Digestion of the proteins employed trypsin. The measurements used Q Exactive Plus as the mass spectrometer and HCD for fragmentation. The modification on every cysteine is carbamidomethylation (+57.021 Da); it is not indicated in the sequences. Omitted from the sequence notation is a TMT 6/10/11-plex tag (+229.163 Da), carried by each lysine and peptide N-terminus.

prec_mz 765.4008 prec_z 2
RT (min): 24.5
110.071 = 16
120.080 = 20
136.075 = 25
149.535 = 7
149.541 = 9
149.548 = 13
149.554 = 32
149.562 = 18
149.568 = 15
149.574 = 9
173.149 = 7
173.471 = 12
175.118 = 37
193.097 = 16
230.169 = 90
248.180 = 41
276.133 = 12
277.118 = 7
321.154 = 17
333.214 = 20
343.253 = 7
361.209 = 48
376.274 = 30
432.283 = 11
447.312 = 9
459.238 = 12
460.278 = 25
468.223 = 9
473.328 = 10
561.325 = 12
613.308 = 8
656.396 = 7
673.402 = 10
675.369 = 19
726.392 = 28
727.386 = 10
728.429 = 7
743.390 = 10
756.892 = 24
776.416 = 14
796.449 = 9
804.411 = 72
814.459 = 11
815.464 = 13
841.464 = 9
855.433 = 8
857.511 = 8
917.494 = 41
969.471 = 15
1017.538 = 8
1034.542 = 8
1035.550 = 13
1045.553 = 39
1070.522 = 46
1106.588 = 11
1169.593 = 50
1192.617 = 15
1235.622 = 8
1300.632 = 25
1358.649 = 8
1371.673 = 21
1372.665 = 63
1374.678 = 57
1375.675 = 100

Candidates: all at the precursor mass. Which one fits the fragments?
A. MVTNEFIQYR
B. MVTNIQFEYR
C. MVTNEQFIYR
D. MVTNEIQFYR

The answer is D. Matched b and y ions by option: 12 for A, 10 for B, 12 for C and 15 for D.

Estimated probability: 0.99
Annotated peaks: 120.080 is imm(F) | 136.075 is imm(Y) | 175.118 is y1 | 230.169 is cleaved tag | 276.133 is internal-QF | 321.154 is y2-NH3 | 333.214 is a1 | 361.209 is b1 | 432.283 is a2 | 460.278 is b2 | 468.223 is y3-NH3 | 561.325 is b3 | 613.308 is y4 | 675.369 is b4 | 726.392 is y5 | 756.892 is parent-NH3^2 | 776.416 is a5 | 804.411 is b5 | 855.433 is y6 | 917.494 is b6 | 969.471 is y7 | 1045.553 is b7 | 1070.522 is y8 | 1169.593 is y9 | 1192.617 is b8